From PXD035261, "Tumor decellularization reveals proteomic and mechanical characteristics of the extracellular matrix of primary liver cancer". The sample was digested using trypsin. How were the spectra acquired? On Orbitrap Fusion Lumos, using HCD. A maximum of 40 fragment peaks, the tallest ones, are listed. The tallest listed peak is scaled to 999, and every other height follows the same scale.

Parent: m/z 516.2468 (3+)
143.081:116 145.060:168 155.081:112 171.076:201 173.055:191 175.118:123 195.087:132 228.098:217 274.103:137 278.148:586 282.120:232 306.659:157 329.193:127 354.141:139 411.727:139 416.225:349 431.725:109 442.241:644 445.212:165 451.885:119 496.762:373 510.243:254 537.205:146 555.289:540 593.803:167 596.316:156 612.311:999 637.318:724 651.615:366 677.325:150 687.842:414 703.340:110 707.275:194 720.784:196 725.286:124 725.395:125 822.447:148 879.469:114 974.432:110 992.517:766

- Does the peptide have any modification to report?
  Yes. Mods: oxidation on P7, oxidation on P12 and oxidation on P13.

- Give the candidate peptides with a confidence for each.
  DGTSGHP(ox)GPIGP(ox)P(ox)GPR
Probability correct: 90%

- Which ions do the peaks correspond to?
  P(ox)G-CO internal 143.081, a2 145.060, GP internal 155.081, P(ox)G internal 171.076, b2 173.055, y1 175.118, GH internal 195.087, b3 274.103, y5++ 278.148, SGH internal 282.120, y6++ 306.659, y3 329.193, b8-H2O++ 354.141, y8++ 411.727, y9-NH3++ 431.725, y4 442.241, y10++ 496.762, parent-H2O+++ 510.243, b6-H2O 537.205, y5 555.289, y12++ 593.803, y6 612.311, y13++ 637.318, y14++ 687.842, b8-H2O 707.275, b8 725.286, y7 725.395, y8 822.447, y9 879.469, b11-H2O 974.432, y10 992.517